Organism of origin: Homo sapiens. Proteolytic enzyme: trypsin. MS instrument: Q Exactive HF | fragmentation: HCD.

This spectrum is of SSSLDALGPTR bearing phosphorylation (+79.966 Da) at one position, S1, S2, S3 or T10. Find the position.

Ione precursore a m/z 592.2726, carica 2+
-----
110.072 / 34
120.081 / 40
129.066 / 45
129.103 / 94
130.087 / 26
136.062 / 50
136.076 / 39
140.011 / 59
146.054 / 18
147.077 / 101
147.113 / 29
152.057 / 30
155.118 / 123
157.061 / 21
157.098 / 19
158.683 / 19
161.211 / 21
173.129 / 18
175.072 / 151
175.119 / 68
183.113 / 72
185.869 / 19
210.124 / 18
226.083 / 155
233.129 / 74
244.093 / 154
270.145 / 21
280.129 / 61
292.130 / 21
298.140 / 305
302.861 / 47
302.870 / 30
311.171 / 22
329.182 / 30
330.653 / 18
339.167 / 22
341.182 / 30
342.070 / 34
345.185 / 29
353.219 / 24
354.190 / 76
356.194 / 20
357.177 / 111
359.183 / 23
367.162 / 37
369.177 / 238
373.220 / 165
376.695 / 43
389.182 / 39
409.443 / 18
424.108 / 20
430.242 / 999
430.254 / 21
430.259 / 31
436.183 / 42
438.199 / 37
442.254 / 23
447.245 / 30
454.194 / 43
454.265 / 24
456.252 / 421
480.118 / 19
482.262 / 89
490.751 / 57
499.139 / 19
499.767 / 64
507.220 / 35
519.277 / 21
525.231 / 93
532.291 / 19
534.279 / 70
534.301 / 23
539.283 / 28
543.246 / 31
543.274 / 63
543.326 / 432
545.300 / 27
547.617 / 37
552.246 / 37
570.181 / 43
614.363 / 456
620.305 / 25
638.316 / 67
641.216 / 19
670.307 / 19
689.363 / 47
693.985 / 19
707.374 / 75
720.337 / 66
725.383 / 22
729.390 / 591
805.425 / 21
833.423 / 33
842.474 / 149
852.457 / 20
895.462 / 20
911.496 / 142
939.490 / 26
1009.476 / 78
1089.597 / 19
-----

The modification lies on S3, hence SSS(ph)LDALGPTR. A fit to b2 at 175.072 and y9 at 1009.476 is obtained with S3 and not with S2. b2 at 175.072 and y9 at 1009.476 will fit S3 but will not fit S1. The observation of y4 at 430.242, y6 at 614.363 and y7 at 729.390 is consistent with S3 and inconsistent with T10.

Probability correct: 99%
Annotation:
* 430.242 = y4
* 729.390 = y7
* 614.363 = y6
* 543.326 = y5
* 456.252 = y9-H3PO4(2+)
* 373.220 = y3
* 244.093 = b3-H3PO4
* 175.072 = b2
* 842.474 = y8
* 911.496 = y9-H3PO4
* 357.177 = b4-H3PO4
* 147.077 = a2
* 1009.476 = y9
* 175.119 = y1
* 499.767 = y10-H3PO4(2+)
* 570.181 = b5
* 342.070 = b3
* 543.246 = b6-H3PO4
* 157.061 = b2-H2O
* 356.194 = y3-NH3
* 641.216 = b6